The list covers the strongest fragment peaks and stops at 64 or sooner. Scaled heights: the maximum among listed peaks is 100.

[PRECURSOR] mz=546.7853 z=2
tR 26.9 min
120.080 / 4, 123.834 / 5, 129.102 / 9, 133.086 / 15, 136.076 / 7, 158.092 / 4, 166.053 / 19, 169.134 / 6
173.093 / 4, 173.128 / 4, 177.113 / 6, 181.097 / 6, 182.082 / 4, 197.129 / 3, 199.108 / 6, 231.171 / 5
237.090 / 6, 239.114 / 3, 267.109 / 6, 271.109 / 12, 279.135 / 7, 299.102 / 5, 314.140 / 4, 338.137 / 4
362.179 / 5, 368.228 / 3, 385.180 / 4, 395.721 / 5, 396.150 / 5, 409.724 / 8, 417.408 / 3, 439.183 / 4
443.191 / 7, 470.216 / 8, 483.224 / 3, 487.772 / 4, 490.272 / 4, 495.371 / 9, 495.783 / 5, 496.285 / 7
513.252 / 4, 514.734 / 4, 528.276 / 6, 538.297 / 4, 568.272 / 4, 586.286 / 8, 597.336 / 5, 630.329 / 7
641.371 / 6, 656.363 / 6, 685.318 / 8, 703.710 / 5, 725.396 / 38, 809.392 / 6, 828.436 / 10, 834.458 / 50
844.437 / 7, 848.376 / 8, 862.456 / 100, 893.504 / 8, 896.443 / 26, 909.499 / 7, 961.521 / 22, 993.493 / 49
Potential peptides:
1. VPSEKLTTAM(+15.99), confident, 99%
Modifications: oxidation on M10
Formula: C46H81N11O17S
Calculated monoisotopic mass: 1091.5533 Da
Precursor mass error: +2.5 ppm
Bond coverage: 6 of 9
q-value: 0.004
Neutral mass: 1091.556 Da
Order not shown by the fragments: S3-L6
Assignments: [(166.053, "y1"), (237.090, "y2"), (338.137, "y3"), (439.183, "y4"), (896.443, "y8"), (993.493, "y9"), (197.129, "b2"), (173.093, "y2-CH4SO"), (909.499, "b9-H2O"), (169.134, "a2"), (656.363, "internal PSEKLT")]

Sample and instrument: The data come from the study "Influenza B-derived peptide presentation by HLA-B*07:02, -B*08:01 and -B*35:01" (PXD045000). Organism: Homo sapiens. Sample details: strain: C1R.B*35:01; material: B-lymphoblastoid cells; genotype: transfected with HLA-B*35:01; treatment: uninfected; extract: HLA class I peptides immunopurified with W6/32 antibody; fraction: pool 3. Proteolytic digestion was not part of the sample preparation. Instrument used: Q Exactive.